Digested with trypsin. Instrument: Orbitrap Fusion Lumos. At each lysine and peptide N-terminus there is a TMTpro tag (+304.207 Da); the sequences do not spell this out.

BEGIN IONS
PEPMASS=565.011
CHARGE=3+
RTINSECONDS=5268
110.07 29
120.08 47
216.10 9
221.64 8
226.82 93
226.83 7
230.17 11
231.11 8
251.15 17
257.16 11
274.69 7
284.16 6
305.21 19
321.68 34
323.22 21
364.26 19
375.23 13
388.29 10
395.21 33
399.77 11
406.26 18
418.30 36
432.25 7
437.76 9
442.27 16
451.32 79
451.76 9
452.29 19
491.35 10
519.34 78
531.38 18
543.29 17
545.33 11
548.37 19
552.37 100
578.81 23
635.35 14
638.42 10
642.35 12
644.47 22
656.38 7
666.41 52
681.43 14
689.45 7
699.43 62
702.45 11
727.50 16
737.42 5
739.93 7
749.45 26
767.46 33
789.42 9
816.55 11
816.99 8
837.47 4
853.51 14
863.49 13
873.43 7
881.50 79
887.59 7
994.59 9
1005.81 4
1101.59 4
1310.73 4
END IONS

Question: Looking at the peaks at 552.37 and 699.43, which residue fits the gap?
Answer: The difference is 147.06, which corresponds to phenylalanine (F), residue mass 147.07.

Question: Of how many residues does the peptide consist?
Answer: Number of residues: 9.

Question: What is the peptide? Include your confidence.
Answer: TLFTNIFTK
Certainty: 99%
Lower-ranked matches: none found

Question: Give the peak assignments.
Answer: 120.08 is imm. F | 216.10 is internal TN | 305.21 is tag ion | 406.26 is b1 | 451.32 is y1 | 491.35 is a2 | 519.34 is b2 | 552.37 is y2 | 638.42 is a3 | 666.41 is b3 | 681.43 is y3-H2O | 699.43 is y3 | 749.45 is b4-H2O | 767.46 is b4 | 853.51 is a5 | 863.49 is b5-H2O | 881.50 is b5 | 994.59 is b6

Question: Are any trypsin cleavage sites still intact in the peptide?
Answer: None.